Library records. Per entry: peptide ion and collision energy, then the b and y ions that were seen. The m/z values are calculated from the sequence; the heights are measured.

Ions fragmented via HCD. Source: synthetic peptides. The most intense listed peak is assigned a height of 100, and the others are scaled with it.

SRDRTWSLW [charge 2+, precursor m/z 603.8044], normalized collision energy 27
501.7594[100] [b8(2+)];205.0972[93] [y1];848.4413[69] [y6];359.1674[64] [b3];963.4683[40] [y7];318.1812[36] [y2]
445.2174[30] [b7(2+)];244.1404[15] [b2];515.2685[13] [b4];308.6617[12] [b5(2+)];401.7014[12] [b6(2+)];560.2883[9] [y8(2+)]
591.2925[8] [y4]

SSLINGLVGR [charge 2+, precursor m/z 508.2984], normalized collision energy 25
615.3573[100] [y6];728.4413[47] [y7];288.1554[28] [b3];501.3144[25] [y5];841.5254[13] [y8];331.2088[12] [y3]
421.2664[11] [y8(2+)];232.1404[9] [y2];401.2395[9] [b4];175.0713[7] [b2];364.7243[5] [y7(2+)];444.2929[5] [y4]
175.1190[1] [y1];515.2824[1] [b5];572.3038[1] [b6]

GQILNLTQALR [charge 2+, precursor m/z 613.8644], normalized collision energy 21
186.0873[100] [b2];299.1714[89] [b3];588.3464[74] [y5];815.4734[74] [y7];928.5574[63] [y8];412.2554[37] [b4]
521.3244[37] [y9(2+)];175.1190[32] [y1];701.4304[26] [y6];1041.6415[26] [y9];359.2401[21] [y3];487.2987[21] [y4]
639.3824[21] [b6];288.2030[16] [y2];526.2984[11] [b5];939.5258[5] [b9];1052.6099[5] [b10]

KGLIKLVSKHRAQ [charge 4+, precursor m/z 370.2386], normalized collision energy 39
511.2736[100] [y4];726.4006[63] [y6];374.2146[35] [y3];363.7039[24] [y6(2+)];825.4689[22] [y7];299.2078[20] [b3]
639.3685[20] [y5];256.1404[17] [y4(2+)];413.2381[13] [y7(2+)];147.0764[11] [y1];320.1879[11] [y5(2+)];412.2918[11] [b4]
938.5530[11] [y8];469.7802[7] [y8(2+)];533.8276[7] [y9(2+)];186.1237[4] [b2];218.1135[4] [y2]

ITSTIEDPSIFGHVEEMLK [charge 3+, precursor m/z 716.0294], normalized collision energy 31
693.8579[100] [y12(2+)];215.1390[58] [b2];1089.5398[43] [y9];1386.7086[39] [y12];815.8927[30] [y14(2+)];942.4713[30] [y8]
751.3714[26] [y13(2+)];147.1128[19] [y1];872.4348[19] [y15(2+)];966.4746[18] [y17(2+)];260.1969[13] [y2];748.3909[11] [y6]
649.3225[10] [y5];922.9586[10] [y16(2+)];1501.7356[10] [y13];403.2187[9] [b4];520.2800[8] [y4];885.4499[8] [y7]
1289.6559[8] [y11];391.2374[7] [y3];545.2735[7] [y9(2+)];645.3315[7] [y11(2+)];944.4571[7] [b9];1202.6238[7] [y10]
1630.7781[6] [y14];302.1711[4] [b3];601.8156[4] [y10(2+)];443.2286[3] [y7(2+)];471.7393[3] [y8(2+)]

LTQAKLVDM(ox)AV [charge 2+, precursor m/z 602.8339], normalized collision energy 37
215.1390[100] [b2];189.1234[94] [y2];118.0863[71] [y1];414.2347[43] [b4];655.4138[38] [b6];869.5091[34] [b8]
343.1976[26] [b3];542.3297[25] [b5];754.4822[20] [b7];396.2202[19] [y7(2+)];791.4332[18] [y7];336.1588[17] [y3]
862.4703[17] [y8];435.2582[15] [b8(2+)];451.1857[9] [y4];990.5289[6] [y9];1016.5445[3] [b9];1091.5765[3] [y10]
508.7759[2] [b9(2+)];550.2542[2] [y5]

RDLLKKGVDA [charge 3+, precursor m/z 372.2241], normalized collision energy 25
513.3087[100] [b9(2+)];455.7953[82] [b8(2+)];385.2194[72] [b3];272.1353[48] [b2];617.3617[37] [y6];205.0819[31] [y2]
498.3035[31] [b4];422.2686[29] [y8(2+)];377.7503[20] [b6(2+)];489.2667[19] [y5];626.3984[17] [b5];406.2610[12] [b7(2+)]
365.7265[7] [y7(2+)];309.1845[5] [y6(2+)];754.4934[5] [b6];730.4457[4] [y7]

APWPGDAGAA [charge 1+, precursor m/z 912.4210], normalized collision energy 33
558.2518[100] [y7];744.3311[12] [y8];355.1765[10] [b3];169.0972[9] [b2];624.2776[5] [b6];841.3839[4] [y9]
452.2292[3] [b4];695.3148[3] [b7];823.3734[3] [b9];509.2507[2] [b5];752.3362[2] [b8];461.1991[1] [y6]